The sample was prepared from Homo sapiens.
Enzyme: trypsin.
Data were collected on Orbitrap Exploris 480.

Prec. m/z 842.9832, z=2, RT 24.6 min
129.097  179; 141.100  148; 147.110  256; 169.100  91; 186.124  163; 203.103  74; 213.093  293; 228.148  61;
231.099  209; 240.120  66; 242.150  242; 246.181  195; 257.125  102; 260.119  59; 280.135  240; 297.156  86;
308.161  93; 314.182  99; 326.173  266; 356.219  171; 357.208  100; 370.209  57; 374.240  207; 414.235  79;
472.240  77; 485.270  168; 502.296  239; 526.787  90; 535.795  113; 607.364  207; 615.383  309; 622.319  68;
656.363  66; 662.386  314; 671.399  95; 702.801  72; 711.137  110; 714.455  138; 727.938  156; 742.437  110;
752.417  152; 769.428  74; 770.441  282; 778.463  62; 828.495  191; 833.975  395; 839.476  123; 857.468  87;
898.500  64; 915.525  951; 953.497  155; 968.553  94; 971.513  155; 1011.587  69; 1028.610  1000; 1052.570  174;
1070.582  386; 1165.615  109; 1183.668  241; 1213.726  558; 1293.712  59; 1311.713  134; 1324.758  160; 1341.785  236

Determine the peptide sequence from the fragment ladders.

The precursor at m/z 842.9832 with charge 2+ has a neutral mass of 1683.952 Da.

y ions read from the C-terminal end; the starting point is water plus a proton (19.018):
y1 147.110: +128.092 = K
y2 246.181: +99.071 = V
y3 374.240: +128.059 = Q
y4 502.296: +128.056 = Q
y5 615.383: +113.087 = L/I
y6 714.455: +99.072 = V
y7 828.495: +114.040 = N
y8 915.525: +87.030 = S
y9 1028.610: +113.085 = L/I
y10 1213.726: +185.116 = K(+57.02)
y11 1341.785: +128.059 = Q
MH+ exceeds the last y ion by 343.17, corresponding to an open gap

b series, read from the N-terminus, starting from a proton (1.007):
b2 231.099: +230.092 = a gap (could be E + T, or M + V, in either order)
b4 472.240: +241.141 = a gap (could be L/I + Q, in either order)
b? 770.441: +298.201 = an open gap
b? 857.468: +87.027 = S
b? 971.513: +114.045 = N
b? 1070.582: +99.069 = V
b? 1183.668: +113.086 = L/I
b? 1311.713: +128.045 = Q
Delta (MH+ - H2O - last b): 355.24 = an open gap

The complement of y 1341.785 lies 113.08 from b 231.099: L/I

These steps get as far as [gap 230.092]LQK(cam)LSNVLQQVK, leaving the gaps open. L stands for leucine or isoleucine, which have the same mass.

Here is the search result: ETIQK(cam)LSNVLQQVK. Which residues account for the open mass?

- ET: calculated 230.090, observed 230.092
Whole peptide: calculated 1683.952 Da, measured 1683.952.

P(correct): 0.90
Interpreted peaks: 147.110 y1, 203.103 a2, 231.099 b2, 242.150 int. IQ, 246.181 y2, 257.125 int. QQ, 314.182 int. QK(cam), 326.173 b3-H2O, 357.208 y3-NH3, 370.209 int. LQQ, 374.240 y3, 414.235 int. LSNV, 472.240 b4, 485.270 y4-NH3, 502.296 y4, 526.787 b9-H2O^2+, 535.795 b9^2+, 607.364 y10^2+, 615.383 y5, 656.363 b11^2+, 662.386 y11-H2O^2+, 671.399 y11^2+, 714.455 y6, 727.938 y12^2+, 770.441 b6, 778.463 y13^2+, 828.495 y7, 833.975 precursor-H2O^2+, 857.468 b7, 898.500 y8-NH3, 915.525 y8, 953.497 b8-H2O, 971.513 b8, 1011.587 y9-NH3, 1028.610 y9, 1052.570 b9-H2O, 1070.582 b9, 1183.668 b10, 1213.726 y10, 1293.712 b11-H2O, 1311.713 b11, 1324.758 y11-NH3, 1341.785 y11